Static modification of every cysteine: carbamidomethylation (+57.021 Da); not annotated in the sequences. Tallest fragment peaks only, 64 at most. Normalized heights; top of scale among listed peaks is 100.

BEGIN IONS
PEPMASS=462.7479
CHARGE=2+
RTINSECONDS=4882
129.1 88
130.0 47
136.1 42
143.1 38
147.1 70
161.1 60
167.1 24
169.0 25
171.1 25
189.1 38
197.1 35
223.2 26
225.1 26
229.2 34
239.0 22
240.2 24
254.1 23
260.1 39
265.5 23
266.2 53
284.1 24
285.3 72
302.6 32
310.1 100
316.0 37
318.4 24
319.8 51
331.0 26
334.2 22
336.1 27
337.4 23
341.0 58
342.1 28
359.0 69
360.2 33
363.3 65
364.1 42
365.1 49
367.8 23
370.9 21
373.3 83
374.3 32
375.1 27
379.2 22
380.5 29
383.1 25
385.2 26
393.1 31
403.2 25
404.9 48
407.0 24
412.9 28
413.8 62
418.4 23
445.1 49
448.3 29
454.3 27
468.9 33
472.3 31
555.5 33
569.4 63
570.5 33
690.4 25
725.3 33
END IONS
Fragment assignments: y1 +K 147.1, y2 +L 260.1, y3 +L 373.3, y4 +V 472.3, y5 +P 569.4, y5^2+ 285.3, b2 +TS 189.1, y1-H2O 129.1, b2-H2O 171.1, a2 161.1, parent-H3PO4^2+ 413.8
Assignment: TSS[Phospho]PVLLK, probable; alternatively TS[Phospho]SPVLLK, outside chance
The fragments leave the site open.
Mods: phosphorylation on S3
Precursor mass error: +9.0 ppm
Bonds covered: 6 of 7
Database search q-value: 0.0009
Measured neutral mass: 923.481 Da
Stretches of unproven order: T1-S2

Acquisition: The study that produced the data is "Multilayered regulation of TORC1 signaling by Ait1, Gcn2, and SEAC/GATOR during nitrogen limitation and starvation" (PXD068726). Biological source: Saccharomyces cerevisiae. Proteins were cut into peptides with trypsin. The mass spectrometer was Orbitrap Fusion Lumos. Fragment m/z values are accurate only to about 0.5.